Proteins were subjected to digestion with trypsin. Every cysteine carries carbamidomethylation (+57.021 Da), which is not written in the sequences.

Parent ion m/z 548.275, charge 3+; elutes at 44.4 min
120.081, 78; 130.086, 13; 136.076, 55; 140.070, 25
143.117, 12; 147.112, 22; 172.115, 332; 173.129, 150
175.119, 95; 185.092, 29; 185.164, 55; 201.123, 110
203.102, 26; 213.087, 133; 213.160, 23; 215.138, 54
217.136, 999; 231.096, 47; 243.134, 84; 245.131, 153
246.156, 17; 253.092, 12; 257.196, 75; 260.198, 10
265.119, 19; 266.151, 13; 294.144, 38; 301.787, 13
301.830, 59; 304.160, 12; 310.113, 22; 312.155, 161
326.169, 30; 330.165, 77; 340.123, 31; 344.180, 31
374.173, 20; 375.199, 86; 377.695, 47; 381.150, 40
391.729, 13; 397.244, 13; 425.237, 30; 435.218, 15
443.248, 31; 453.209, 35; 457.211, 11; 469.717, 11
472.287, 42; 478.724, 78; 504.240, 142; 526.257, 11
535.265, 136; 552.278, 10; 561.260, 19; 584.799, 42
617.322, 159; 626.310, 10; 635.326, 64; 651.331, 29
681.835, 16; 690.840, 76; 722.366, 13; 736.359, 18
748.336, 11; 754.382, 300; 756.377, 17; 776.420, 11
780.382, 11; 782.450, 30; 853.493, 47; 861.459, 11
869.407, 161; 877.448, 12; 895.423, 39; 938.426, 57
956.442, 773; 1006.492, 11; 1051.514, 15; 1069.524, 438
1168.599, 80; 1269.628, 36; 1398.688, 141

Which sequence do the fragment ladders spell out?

The precursor, m/z 548.275 with charge state 3+, has neutral mass 1641.803 Da.

The y-ion series, read from the C-terminus, with a start of 19.018 (water plus a proton):
y1 175.119: +156.101 = R
y2 304.160: +129.041 = E
y3 375.199: +71.039 = A
y4 504.240: +129.041 = E
y5 617.322: +113.082 = L/I
y6 754.382: +137.060 = H
y7 869.407: +115.025 = D
y8 956.442: +87.035 = S
y9 1069.524: +113.082 = L/I
y10 1168.599: +99.075 = V
y11 1269.628: +101.029 = T
y12 1398.688: +129.060 = E
From the last y ion to the whole peptide (MH+): 244.12 = tentatively F + P, or L/I + M, order unknown

Reading the b ions from the N-terminus, with a proton (1.007) as the start:
b2 245.131: +244.124 = tentatively F + P, or L/I + M, order unknown
b3 374.173: +129.042 = E

These singly charged ions give only part of the sequence: <244.124>ETVLSDHLEAER. Read L as L or I.

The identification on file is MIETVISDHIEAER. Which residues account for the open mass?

244.124 = MI (calculated 244.125)
Peptide mass: 1641.803 Da (calculated).

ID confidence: 0.99
Peaks accounted for: 173.129 -> int. TV-CO, 175.119 -> y1, 185.164 -> int. VI-CO, 201.123 -> int. TV, 203.102 -> int. ET-CO, 213.087 -> int. ET-H2O, 213.160 -> int. VI, 215.138 -> int. IE-CO, 217.136 -> a2, 231.096 -> int. ET, 243.134 -> int. IE, 245.131 -> b2, 253.092 -> int. DH, 304.160 -> y2, 312.155 -> int. ETV-H2O, 326.169 -> int. IET-H2O, 330.165 -> int. ETV, 340.123 -> int. SDH, 344.180 -> int. IET, 374.173 -> b3, 375.199 -> y3, 377.695 -> y6 2+, 443.248 -> int. IETV, 453.209 -> int. ISDH, 457.211 -> b4-H2O, 469.717 -> y8-H2O 2+, 478.724 -> y8 2+, 504.240 -> y4, 526.257 -> y9-H2O 2+, 535.265 -> y9 2+, 584.799 -> y10 2+, 617.322 -> y5, 626.310 -> y11-H2O 2+, 635.326 -> y11 2+, 690.840 -> y12-H2O 2+, 754.382 -> y6, 756.377 -> y13 2+, 869.407 -> y7, 938.426 -> y8-H2O, 956.442 -> y8, 1051.514 -> y9-H2O, 1069.524 -> y9, 1168.599 -> y10, 1269.628 -> y11, 1398.688 -> y12